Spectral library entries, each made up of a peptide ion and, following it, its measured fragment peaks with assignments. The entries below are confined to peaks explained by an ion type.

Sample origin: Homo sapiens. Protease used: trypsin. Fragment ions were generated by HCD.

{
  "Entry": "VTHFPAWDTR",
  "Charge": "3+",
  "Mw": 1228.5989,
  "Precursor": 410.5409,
  "Mz": [110.072, 120.081, 158.093, 159.092, 175.119, 211.119, 239.114, 257.140, 258.155, 259.140, 276.167, 280.627, 285.134, 289.140, 291.656, 302.116, 320.173, 338.183, 373.187, 386.184, 391.194, 453.226, 457.258, 485.252, 559.263, 560.250, 565.776, 577.274, 582.305, 625.346, 648.313, 653.342, 745.362, 892.436],
  "y": [9, 15, 4, 52, 10, 1, 12, 6, 1, 4, 100, 24, 11, 1, 5, 1, 8, 32, 2, 15, 50, 4, 12, 37, 1, 1, 1, 48, 5, 2, 12, 20, 15, 9],
  "ion": ["H immonium", "F immonium", "y1-NH3", "W immonium", "y1", "TH-CO internal", "TH internal", "HF-CO internal", "y2-H2O", "y2-NH3", "y2", "y4-NH3^2", "HF internal", "y4^2", "b5^2", "WD internal", "b3-H2O", "b3", "y6^2", "THF internal", "y3", "HFPA internal", "a4", "b4", "y4-H2O", "y4-NH3", "y9^2", "y4", "b5", "a6", "y5", "b6", "y6", "y7"]
}
Certainty: very high, 99%

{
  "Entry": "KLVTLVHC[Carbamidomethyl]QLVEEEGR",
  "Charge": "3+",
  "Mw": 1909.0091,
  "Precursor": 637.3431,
  "Mz": [101.072, 101.108, 102.056, 110.072, 173.129, 175.119, 185.165, 187.145, 197.129, 201.124, 213.160, 215.139, 224.176, 225.160, 232.141, 242.187, 296.197, 314.208, 341.255, 361.184, 490.226, 540.307, 619.268, 628.791, 631.670, 654.456, 678.323, 718.337, 734.865, 785.390, 831.422, 834.923, 891.465, 959.480, 1119.512, 1256.572],
  "y": [18, 16, 25, 86, 22, 67, 19, 15, 20, 27, 14, 61, 15, 18, 61, 22, 33, 28, 14, 21, 27, 23, 54, 76, 15, 15, 31, 58, 17, 63, 49, 100, 69, 30, 60, 47],
  "ion": ["Q immonium", "a1", "E immonium", "H immonium", "VT-CO internal", "y1", "LV-CO internal", "TL-CO internal", "TL-H2O internal", "VT internal", "LV internal", "TL internal", "b2-H2O", "b2-NH3", "y2", "b2", "LVT-H2O internal", "LVT internal", "b3", "y3", "y4", "b9^2", "y5", "y10^2", "parent-NH3^3", "b6", "y11^2", "y6", "y12^2", "y13^2", "y7", "y14^2", "y15^2", "y8", "y9", "y10"]
}
Certainty: very high, 99%

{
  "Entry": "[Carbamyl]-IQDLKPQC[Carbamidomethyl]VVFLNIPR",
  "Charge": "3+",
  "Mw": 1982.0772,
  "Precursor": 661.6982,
  "Mz": [157.097, 175.119, 183.149, 211.143, 226.118, 228.133, 242.185, 244.092, 255.144, 272.171, 285.155, 357.176, 385.256, 386.147, 400.180, 482.272, 499.298, 513.267, 513.754, 514.241, 612.381, 671.866, 672.369, 735.914, 759.450, 792.452, 849.971, 858.517, 866.471, 904.996, 905.487, 914.000, 957.592, 1026.501, 1117.611, 1125.572, 1342.726],
  "y": [15, 9, 7, 6, 10, 6, 5, 15, 13, 22, 7, 13, 9, 9, 15, 5, 39, 8, 6, 9, 41, 15, 16, 19, 100, 7, 14, 67, 5, 5, 17, 10, 14, 6, 16, 7, 56],
  "ion": ["b1", "y1", "IP-CO internal", "IP internal", "PQ internal", "LN internal", "LK internal", "QD internal", "y2-NH3", "y2", "b2", "QDL internal", "y3", "PQC[Carbamidomethyl] internal", "b3", "y4-NH3", "y4", "b4", "b8^2", "KPQC[Carbamidomethyl] internal", "y5", "y11^2", "y11^2+i", "y12^2", "y6", "y13^2", "y14^2", "y7", "b7", "b15^2", "y15-NH3^2", "y15^2", "y8", "b8", "y9", "b9", "y11"]
}
Certainty: very high, 99%

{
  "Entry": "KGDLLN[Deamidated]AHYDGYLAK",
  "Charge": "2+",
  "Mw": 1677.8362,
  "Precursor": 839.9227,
  "Mz": [110.072, 129.102, 130.086, 136.075, 147.113, 200.138, 201.122, 218.149, 283.140, 284.123, 286.138, 301.150, 331.233, 334.176, 396.226, 414.233, 499.321, 527.316, 551.317, 584.269, 593.282, 624.334, 642.343, 666.338, 674.812, 713.379, 731.357, 766.870, 775.882, 829.407, 850.438, 966.467, 1037.501, 1128.524, 1152.522, 1348.621, 1461.690, 1532.745, 1533.721],
  "y": [18, 99, 20, 19, 34, 17, 11, 79, 15, 12, 15, 51, 52, 15, 13, 12, 16, 32, 100, 10, 71, 11, 77, 35, 92, 38, 61, 31, 14, 33, 44, 48, 66, 40, 50, 29, 17, 18, 15],
  "ion": ["H immonium", "y1-H2O", "y1-NH3", "Y immonium", "y1", "y2-H2O", "y2-NH3", "y2", "b3-H2O", "b3-NH3", "GDL internal", "b3", "y3", "GYL internal", "b4-H2O", "b4", "a5", "b5", "y5", "b11-H2O^2", "b11^2", "b6-H2O", "b6", "y6", "b12^2", "b7", "b13^2", "b14^2", "y14^2", "y7", "b8", "y8", "y9", "b10", "y10", "b12", "b13", "b14", "y14-NH3"]
}
Certainty: very high, 99%